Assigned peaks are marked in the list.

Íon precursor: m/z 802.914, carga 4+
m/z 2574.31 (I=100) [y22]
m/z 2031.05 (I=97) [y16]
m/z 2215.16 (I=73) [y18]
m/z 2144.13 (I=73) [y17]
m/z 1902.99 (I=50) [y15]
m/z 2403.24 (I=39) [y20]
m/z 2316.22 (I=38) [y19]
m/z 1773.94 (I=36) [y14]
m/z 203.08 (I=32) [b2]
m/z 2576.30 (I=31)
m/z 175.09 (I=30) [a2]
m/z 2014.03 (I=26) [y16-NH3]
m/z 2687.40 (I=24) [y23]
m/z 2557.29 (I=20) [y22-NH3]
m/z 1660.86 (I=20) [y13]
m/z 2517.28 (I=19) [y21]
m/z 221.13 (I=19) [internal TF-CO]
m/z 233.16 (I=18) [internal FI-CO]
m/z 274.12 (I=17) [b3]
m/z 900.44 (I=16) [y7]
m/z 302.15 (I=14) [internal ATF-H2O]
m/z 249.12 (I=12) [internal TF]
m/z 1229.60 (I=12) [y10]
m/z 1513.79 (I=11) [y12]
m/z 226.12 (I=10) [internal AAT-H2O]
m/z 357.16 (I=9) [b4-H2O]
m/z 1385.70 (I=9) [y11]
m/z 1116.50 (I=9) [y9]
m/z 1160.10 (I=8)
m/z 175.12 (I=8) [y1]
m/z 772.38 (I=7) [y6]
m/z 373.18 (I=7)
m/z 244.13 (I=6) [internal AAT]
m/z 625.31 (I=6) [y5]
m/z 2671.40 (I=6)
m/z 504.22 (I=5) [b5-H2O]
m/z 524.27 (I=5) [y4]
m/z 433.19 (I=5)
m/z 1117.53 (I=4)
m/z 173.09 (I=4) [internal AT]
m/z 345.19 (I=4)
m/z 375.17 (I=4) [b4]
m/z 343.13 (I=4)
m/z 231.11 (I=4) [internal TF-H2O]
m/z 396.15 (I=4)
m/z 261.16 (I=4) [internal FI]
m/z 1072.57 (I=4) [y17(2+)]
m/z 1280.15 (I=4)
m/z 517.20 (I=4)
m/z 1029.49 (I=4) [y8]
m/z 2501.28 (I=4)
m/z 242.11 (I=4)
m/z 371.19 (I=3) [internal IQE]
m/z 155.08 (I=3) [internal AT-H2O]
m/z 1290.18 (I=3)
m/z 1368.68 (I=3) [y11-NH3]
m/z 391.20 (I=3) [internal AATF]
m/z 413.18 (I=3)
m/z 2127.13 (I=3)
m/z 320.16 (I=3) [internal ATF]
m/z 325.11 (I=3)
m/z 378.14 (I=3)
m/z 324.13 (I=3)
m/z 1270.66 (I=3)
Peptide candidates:
- MAATFIGNSTAIQELFKRISEQFTAMFR (confidence 99%)
Mods: none
Chemical formula: C144H226N38O41S2
Monoisotopic mass: 3207.6209 Da
Matched intensity: 89%

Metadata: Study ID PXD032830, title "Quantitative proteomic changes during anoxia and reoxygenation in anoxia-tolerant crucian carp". Sample conditions: organism: Carassius carassius. Proteolysis: trypsin. Spectrometer: Q Exactive.